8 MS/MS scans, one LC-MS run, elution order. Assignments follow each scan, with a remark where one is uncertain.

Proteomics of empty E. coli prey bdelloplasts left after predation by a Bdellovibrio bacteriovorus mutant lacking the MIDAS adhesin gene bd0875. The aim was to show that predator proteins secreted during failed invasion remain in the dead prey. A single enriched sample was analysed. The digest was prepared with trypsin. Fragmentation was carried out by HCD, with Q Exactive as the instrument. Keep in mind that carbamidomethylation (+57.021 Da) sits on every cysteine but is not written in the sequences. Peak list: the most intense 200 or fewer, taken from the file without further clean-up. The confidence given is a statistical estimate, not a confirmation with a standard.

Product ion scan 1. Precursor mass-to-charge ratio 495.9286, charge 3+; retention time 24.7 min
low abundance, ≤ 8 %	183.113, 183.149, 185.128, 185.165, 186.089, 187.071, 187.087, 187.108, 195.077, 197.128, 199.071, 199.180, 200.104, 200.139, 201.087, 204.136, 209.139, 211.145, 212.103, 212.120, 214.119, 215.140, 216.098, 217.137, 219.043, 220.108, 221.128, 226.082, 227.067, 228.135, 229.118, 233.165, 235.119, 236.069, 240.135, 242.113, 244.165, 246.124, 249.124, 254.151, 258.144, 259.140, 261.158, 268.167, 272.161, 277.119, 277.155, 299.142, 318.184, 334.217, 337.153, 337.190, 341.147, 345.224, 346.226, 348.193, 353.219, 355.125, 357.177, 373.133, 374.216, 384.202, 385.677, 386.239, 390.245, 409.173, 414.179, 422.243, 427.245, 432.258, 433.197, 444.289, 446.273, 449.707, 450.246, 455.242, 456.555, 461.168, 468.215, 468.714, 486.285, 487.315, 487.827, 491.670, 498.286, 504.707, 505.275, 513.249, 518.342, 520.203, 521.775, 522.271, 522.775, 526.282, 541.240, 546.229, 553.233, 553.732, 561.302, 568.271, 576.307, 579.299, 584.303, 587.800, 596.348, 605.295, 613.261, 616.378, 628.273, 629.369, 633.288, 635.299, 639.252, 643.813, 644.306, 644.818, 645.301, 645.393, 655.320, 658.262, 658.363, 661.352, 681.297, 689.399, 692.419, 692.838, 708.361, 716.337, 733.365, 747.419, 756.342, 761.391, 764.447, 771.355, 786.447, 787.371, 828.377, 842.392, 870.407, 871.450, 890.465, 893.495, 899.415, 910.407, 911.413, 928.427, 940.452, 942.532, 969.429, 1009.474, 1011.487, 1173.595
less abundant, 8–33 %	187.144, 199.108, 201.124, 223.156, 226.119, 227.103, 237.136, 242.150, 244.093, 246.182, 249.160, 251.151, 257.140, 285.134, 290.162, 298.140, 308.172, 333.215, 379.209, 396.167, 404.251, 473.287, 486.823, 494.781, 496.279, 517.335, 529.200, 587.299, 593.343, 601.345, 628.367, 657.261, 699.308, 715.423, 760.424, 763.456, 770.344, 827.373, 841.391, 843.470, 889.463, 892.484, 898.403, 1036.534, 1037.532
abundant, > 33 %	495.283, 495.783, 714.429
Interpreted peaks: 246.182 -> y2+ +VK | 333.215 -> y3+ +S | 404.251 -> y4+ +A | 517.335 -> y5+ +L | 645.393 -> y6+ +Q | 760.424 -> y7+ +D | 889.463 -> y8+ +E | 1036.534 -> y9+ +F | 1173.595 -> y10+ +H | 587.299 -> y10++ | 214.119 -> b3+ +AAA | 450.246 -> b5+ +VH | 841.391 -> b8+ +FED | 386.239 -> y4-H2O+ | 628.367 -> y6-NH3+ | 871.450 -> y8-H2O+ | 579.299 -> b6-H2O+ | 240.135 -> int. ASV-H2O | 242.150 -> int. AAV | 254.151 -> int. LAS-H2O | 258.144 -> int. ASV | 272.161 -> int. LAS | 308.172 -> int. AVH | 355.125 -> int. EDQ-H2O | 357.177 -> int. DQL | 373.133 -> int. EDQ | 379.209 -> int. AAVH | 384.202 -> int. VHF | 396.167 -> int. HFE-H2O | 414.179 -> int. HFE | 455.242 -> int. AVHF | 513.249 -> int. VHFE | 520.203 -> int. FEDQ | 529.200 -> int. HFED | 334.217 -> y3+ M+1 | 518.342 -> y5+ M+1 | 587.800 -> y10++ M+1 | 629.369 -> y6-NH3+ M+1 | 842.392 -> b8+ M+1 | 890.465 -> y8+ M+1 | 1037.532 -> y9+ M+1
Peptide: AAAVHFEDQLASVK [0.99]
PTMs: none; Cleavages seen: 10 of 13; Measured neutral mass: 1484.764 Da; Peptide ends: one end was not made by the enzyme; Order not fixed by the main ion series: V13-K14

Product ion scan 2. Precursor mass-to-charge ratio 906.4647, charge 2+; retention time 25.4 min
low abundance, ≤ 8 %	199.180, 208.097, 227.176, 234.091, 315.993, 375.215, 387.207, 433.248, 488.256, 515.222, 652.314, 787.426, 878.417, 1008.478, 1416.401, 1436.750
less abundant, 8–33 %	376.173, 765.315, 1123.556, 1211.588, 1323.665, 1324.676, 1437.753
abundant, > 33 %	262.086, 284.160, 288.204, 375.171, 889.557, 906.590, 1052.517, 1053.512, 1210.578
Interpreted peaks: 288.204 -> y2+ +LR | 1052.517 -> y9+ | 1123.556 -> y10+ +A | 1210.578 -> y11+ +S | 1323.665 -> y12+ +L | 1436.750 -> y13+ +I | 262.086 -> b2+ +TC | 375.171 -> b3+ +I | 488.256 -> b4+ +I | 652.314 -> y5-NH3+ | 234.091 -> a2+ | 199.180 -> int. II-CO | 227.176 -> int. II | 387.207 -> int. CII | 376.173 -> b3+ M+1 | 1053.512 -> y9+ M+1 | 1211.588 -> y11+ M+1 | 1324.676 -> y12+ M+1 | 1437.753 -> y13+ M+1
Peptide: TCIILSAPASQHEDLR at M+1 [0.90]
PTMs: only the fixed ones; Cleavages seen: 7 of 15; Measured neutral mass: 1810.915 Da (M+1 peak); Order not fixed by the main ion series: T1-C2, P8-D14, L15-R16

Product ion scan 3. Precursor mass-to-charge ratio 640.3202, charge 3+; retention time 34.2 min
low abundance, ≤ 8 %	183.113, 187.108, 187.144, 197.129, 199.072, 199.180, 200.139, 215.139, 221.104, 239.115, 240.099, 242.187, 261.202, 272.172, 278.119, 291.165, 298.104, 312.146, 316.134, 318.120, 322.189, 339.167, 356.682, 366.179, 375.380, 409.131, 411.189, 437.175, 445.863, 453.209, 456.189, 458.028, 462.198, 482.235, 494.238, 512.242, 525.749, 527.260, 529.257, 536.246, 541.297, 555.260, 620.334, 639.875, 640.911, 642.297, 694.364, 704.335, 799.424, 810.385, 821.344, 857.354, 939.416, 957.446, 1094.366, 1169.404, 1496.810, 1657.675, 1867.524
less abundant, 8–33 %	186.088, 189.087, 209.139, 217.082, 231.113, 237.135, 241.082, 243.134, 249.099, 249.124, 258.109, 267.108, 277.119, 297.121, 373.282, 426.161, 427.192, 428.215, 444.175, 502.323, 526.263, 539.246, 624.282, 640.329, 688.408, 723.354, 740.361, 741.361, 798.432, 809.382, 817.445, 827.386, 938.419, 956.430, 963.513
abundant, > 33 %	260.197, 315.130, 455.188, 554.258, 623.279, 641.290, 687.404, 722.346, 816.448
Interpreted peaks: 260.197 -> y2+ +LK | 373.282 -> y3+ +I | 187.144 -> y3++ | 502.323 -> y4+ +E | 687.404 -> y6+ +GQ | 816.448 -> y7+ +E | 963.513 -> y8+ +F | 189.087 -> b2+ +TS | 455.188 -> b4+ +EH | 554.258 -> b5+ +V | 740.361 -> b7+ +SV | 827.386 -> b8+ +S | 956.430 -> b9+ +E | 242.187 -> y2-H2O+ | 798.432 -> y7-H2O+ | 799.424 -> y7-NH3+ | 437.175 -> b4-H2O+ | 536.246 -> b5-H2O+ | 623.279 -> b6-H2O+ | 312.146 -> b6-H2O++ | 722.346 -> b7-H2O+ | 809.382 -> b8-H2O+ | 938.419 -> b9-H2O+ | 427.192 -> a4+ | 526.263 -> a5+ | 186.088 -> int. GQ | 187.108 -> int. VS | 199.072 -> int. SE-H2O | 209.139 -> int. HV-CO | 215.139 -> int. EI-CO | 217.082 -> int. SE | 237.135 -> int. HV | 239.115 -> int. EH-CO | 240.099 -> int. QE-H2O | 243.134 -> int. EI | 249.099 -> int. EH-H2O | 249.124 -> int. EF-CO | 258.109 -> int. QE | 267.108 -> int. EH | 277.119 -> int. EF | 297.121 -> int. EGQ-H2O | 315.130 -> int. EGQ | 366.179 -> int. EHV | 428.215 -> int. GQEI | 444.175 -> int. EGQE | 453.209 -> int. SEHV | 462.198 -> int. FEGQ | 261.202 -> y2+ M+1 | 316.134 -> int. EGQ M+1 | 456.189 -> b4+ M+1 | 555.260 -> b5+ M+1 | 624.282 -> b6-H2O+ M+1 | 688.408 -> y6+ M+1 | 723.354 -> b7-H2O+ M+1 | 741.361 -> b7+ M+1 | 810.385 -> b8-H2O+ M+1 | 817.445 -> y7+ M+1 | 939.416 -> b9-H2O+ M+1
Peptide: TSEHVSVSEFEGQEILK [0.99]
PTMs: none; Cleavages seen: 11 of 16; Measured neutral mass: 1917.939 Da; Peptide ends: one end was not made by the enzyme; Order not fixed by the main ion series: T1-S2, E3-H4, S6-V7, G12-Q13, L16-K17

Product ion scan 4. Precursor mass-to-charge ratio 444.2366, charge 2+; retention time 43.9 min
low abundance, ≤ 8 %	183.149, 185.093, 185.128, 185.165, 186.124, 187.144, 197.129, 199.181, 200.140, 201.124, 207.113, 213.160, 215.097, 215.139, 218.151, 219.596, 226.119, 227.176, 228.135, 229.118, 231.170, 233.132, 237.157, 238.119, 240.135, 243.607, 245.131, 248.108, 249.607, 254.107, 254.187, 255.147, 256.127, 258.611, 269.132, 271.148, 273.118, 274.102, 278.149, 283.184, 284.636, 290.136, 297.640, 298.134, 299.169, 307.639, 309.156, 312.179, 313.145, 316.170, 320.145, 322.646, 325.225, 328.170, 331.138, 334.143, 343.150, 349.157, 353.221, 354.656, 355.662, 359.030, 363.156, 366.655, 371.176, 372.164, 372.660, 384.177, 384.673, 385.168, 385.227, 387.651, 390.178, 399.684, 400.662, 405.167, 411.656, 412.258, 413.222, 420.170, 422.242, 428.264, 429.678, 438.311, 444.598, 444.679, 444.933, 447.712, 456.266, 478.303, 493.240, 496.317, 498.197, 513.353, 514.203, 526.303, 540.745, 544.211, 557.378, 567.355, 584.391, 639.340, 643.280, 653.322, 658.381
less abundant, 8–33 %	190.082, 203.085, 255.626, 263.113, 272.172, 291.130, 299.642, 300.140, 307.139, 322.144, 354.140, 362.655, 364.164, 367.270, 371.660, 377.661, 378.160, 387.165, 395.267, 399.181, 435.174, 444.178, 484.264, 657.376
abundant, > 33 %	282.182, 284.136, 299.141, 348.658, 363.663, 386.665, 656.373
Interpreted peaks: 190.082 -> y2+ +GN | 291.130 -> y3+ +T | 203.085 -> b2+ +MA | 300.140 -> b3+ +P | 371.176 -> b4+ +A | 484.264 -> b5+ +L | 273.118 -> y3-H2O+ | 274.102 -> y3-NH3+ | 456.266 -> a5+
Peptide: MAPALLTGN [0.65]
Measured neutral mass: 886.459 Da

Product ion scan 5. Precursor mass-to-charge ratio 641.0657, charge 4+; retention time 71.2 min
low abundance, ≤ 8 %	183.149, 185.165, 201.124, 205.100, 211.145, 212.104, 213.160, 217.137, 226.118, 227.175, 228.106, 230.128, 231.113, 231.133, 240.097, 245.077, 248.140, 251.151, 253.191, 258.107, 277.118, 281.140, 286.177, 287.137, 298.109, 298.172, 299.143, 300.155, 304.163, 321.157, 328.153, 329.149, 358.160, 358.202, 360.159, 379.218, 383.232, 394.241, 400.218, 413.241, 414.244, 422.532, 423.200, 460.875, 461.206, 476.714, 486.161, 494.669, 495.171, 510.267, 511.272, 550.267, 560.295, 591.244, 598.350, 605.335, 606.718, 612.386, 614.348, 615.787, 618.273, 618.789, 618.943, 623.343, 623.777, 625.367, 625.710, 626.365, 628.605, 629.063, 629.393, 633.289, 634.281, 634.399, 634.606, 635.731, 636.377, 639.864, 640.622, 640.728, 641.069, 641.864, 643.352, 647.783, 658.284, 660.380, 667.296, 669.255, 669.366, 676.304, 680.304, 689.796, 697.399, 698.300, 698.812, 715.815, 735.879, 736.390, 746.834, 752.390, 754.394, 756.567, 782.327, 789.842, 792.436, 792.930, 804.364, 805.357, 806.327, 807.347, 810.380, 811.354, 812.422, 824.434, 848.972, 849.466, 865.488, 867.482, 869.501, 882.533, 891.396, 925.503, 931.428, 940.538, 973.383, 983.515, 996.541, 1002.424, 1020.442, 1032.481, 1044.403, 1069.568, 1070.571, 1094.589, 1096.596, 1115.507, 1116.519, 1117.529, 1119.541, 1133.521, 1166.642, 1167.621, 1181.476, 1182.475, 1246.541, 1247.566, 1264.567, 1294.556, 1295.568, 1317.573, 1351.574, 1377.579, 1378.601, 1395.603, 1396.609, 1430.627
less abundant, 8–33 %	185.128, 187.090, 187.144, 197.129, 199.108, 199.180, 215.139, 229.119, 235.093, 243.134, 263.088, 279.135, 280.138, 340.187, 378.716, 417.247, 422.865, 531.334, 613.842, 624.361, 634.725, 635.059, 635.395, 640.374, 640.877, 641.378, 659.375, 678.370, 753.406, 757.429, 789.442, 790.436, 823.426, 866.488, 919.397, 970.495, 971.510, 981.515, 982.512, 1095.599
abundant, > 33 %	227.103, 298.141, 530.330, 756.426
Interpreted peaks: 304.163 -> y2+ +ER | 417.247 -> y3+ +L | 530.330 -> y4+ +L | 659.375 -> y5+ +E | 756.426 -> y6+ +P | 378.716 -> y6++ | 869.501 -> y7+ +I | 940.538 -> y8+ +A | 1166.642 -> y10+ +PE | 263.088 -> b2+ +MM | 973.383 -> b8+ | 1044.403 -> b9+ +A | 1181.476 -> b10+ +H | 591.244 -> b10++ | 1294.556 -> b11+ +L | 647.783 -> b11++ | 1395.603 -> b12+ +T | 698.300 -> b12++ | 746.834 -> b13++ +P | 811.354 -> b14++ +E | 287.137 -> y2-NH3+ | 400.218 -> y3-NH3+ | 245.077 -> b2-H2O+ | 358.160 -> b3-H2O+ | 1377.579 -> b12-H2O+ | 235.093 -> a2+ | 641.069 -> prec++++ | 298.141 -> int. PEA | 328.153 -> int. TPE | 340.187 -> int. IPE | 360.159 -> int. MID | 299.143 -> int. PEA M+1 | 379.218 -> y6++ M+1 | 531.334 -> y4+ M+1 | 660.380 -> y5+ M+1 | 757.429 -> y6+ M+1 | 1182.475 -> b10+ M+1 | 1295.568 -> b11+ M+1 | 1396.609 -> b12+ M+1
Peptide: MMIDEDTHAHLTPEAIPELLER [0.99]
PTMs: none; Cleavages seen: 14 of 21; Measured neutral mass: 2560.234 Da; Peptide ends: one end was not made by the enzyme; Order not fixed by the main ion series: I3-H8, E21-R22

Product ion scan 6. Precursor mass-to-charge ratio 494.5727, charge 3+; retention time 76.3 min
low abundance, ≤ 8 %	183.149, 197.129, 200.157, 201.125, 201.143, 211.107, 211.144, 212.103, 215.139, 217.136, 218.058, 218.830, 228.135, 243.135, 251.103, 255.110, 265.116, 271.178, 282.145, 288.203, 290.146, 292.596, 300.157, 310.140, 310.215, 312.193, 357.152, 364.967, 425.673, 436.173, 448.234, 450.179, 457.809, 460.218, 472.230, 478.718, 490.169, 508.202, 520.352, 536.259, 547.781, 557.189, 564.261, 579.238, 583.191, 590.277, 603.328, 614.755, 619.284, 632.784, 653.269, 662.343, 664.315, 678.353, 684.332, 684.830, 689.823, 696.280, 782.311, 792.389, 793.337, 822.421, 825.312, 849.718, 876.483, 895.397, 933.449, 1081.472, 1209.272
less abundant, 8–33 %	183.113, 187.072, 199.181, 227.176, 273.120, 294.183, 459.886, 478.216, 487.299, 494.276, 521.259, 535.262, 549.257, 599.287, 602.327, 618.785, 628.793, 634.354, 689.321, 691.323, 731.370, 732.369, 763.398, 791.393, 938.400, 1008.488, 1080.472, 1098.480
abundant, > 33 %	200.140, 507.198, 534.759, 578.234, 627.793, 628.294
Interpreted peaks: 290.146 -> y2+ +DR | 450.179 -> y3+ +C | 507.198 -> y4+ +G | 578.234 -> y5+ +A | 691.323 -> y6+ +L | 933.449 -> y8+ +LE | 599.287 -> y10++ +E[+21.9819]I | 627.793 -> y11++ +G | 684.332 -> y12++ +I | 228.135 -> b2+ +NI | 436.173 -> b4+ +GE[+21.9819] | 549.257 -> b5+ +I | 662.343 -> b6+ +L | 791.393 -> b7+ +E | 273.120 -> y2-NH3+ | 490.169 -> y4-NH3+ | 590.277 -> y10-H2O++ | 618.785 -> y11-H2O++ | 211.107 -> b2-NH3+ | 200.140 -> a2+ | 634.354 -> a6+ | 763.398 -> a7+ | 199.181 -> int. IL-CO | 215.139 -> int. LE-CO | 218.058 -> int. GC | 227.176 -> int. IL | 243.135 -> int. LE | 265.116 -> int. E[+21.9819]I | 201.143 -> a2+ M+1 | 508.202 -> y4+ M+1 | 579.238 -> y5+ M+1 | 619.284 -> y11-H2O++ M+1 | 628.294 -> y11++ M+1 | 628.793 -> y11++ M+2 | 684.830 -> y12++ M+1 | 792.389 -> b7+ M+1
Peptide: NIGEILELAGCDR, carrying a sodium ion in place of a proton (+21.982 Da) at an undetermined site [0.90]
Measured neutral mass: 1480.696 Da

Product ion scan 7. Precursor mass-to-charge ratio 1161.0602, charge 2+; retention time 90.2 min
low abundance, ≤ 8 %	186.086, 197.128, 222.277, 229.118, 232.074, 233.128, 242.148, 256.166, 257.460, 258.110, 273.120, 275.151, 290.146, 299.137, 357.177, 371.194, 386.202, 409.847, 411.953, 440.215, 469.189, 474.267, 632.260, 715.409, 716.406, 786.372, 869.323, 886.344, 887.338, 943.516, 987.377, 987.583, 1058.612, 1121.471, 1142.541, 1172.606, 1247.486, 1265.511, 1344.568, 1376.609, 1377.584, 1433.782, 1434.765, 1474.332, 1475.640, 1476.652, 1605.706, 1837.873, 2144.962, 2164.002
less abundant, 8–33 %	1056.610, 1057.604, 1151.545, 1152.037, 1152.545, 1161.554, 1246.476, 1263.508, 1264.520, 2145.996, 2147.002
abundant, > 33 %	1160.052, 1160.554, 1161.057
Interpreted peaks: 290.146 -> y2+ +DR | 474.267 -> y4+ +AI | 715.409 -> y6+ +QL | 943.516 -> y8+ +VE | 1056.610 -> y9+ +I | 1433.782 -> y12+ +YVD | 886.344 -> b7+ | 1263.508 -> b10+ +YVD | 632.260 -> b10++ | 1376.609 -> b11+ +I | 1475.640 -> b12+ +V | 2144.962 -> b18+ | 273.120 -> y2-NH3+ | 386.202 -> y3-NH3+ | 2145.996 -> y18-NH3+ | 869.323 -> b7-NH3+ | 1246.476 -> b10-NH3+ | 1151.545 -> prec-NH3++ | 1160.052 -> prec++ | 229.118 -> int. DI | 242.148 -> int. QL | 258.110 -> int. EQ | 357.177 -> int. VEQ | 371.194 -> int. EQL | 716.406 -> y6+ M+1 | 1152.037 -> prec-NH3++ M+1 | 1152.545 -> prec-NH3++ M+2 | 1160.554 -> prec++ M+1 | 1161.057 -> prec++ M+2 | 1161.554 -> prec++ M+3 | 1247.486 -> b10-NH3+ M+1 | 1264.520 -> b10+ M+1 | 1476.652 -> b12+ M+1 | 2147.002 -> y18-NH3+ M+1
Peptide: RYYGGCEYVDIVEQLAIDR at M+2 [0.90]
PTMs: only the fixed ones; Cleavages seen: 8 of 18; Measured neutral mass: 2320.106 Da (M+2 peak); Order not fixed by the main ion series: R1-E7, Y8-D10, Q14-L15, A16-I17

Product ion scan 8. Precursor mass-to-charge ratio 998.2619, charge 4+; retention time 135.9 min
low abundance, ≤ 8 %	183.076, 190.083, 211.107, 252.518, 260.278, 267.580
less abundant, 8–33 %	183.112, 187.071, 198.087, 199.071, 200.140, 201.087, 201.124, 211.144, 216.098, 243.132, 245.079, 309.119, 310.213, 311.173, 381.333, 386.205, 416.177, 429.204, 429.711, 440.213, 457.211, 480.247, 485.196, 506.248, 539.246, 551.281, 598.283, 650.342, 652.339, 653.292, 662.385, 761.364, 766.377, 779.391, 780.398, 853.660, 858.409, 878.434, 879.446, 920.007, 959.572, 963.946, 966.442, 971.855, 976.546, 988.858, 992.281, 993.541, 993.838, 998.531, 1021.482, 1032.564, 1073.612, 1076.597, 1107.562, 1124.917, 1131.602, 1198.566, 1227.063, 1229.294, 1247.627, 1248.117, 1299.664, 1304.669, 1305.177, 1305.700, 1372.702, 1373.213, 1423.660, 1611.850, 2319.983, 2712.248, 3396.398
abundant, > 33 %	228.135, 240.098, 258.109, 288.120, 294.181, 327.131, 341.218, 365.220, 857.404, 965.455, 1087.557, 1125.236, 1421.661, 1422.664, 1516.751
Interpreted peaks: 294.181 -> y2+ +FK | 365.220 -> y3+ +A | 183.112 -> y3++ | 480.247 -> y4+ +D | 551.281 -> y5+ +A | 650.342 -> y6+ +V | 779.391 -> y7+ +E | 965.455 -> y9+ +AD | 1421.661 -> y13+ | 963.946 -> y17++ | 1247.627 -> y22++ | 1372.702 -> y24++ +HL | 288.120 -> b3+ +SAE | 416.177 -> b4+ +Q | 485.196 -> b5-H2O+ | 598.283 -> b6-H2O+ | 258.109 -> int. ADA | 341.218 -> int. LIN | 457.211 -> int. DPLM | 506.248 -> int. HRPD | 780.398 -> y7+ M+1 | 1373.213 -> y24++ M+1 | 1422.664 -> y13+ M+1 | 1423.660 -> y13+ M+2
Peptide: SAEQSLINLATDHLDLLLIHRPDPLMDADEVADAFK at M+3 [0.80]; else SAEQSLIN[+0.9840]LATDHLDLLLIHRPDPLMDADEVADAFK at M+2 [0.10]
Either deamidation, or the instrument picked a heavier isotope.
Measured neutral mass: 3989.018 Da (M+3 peak)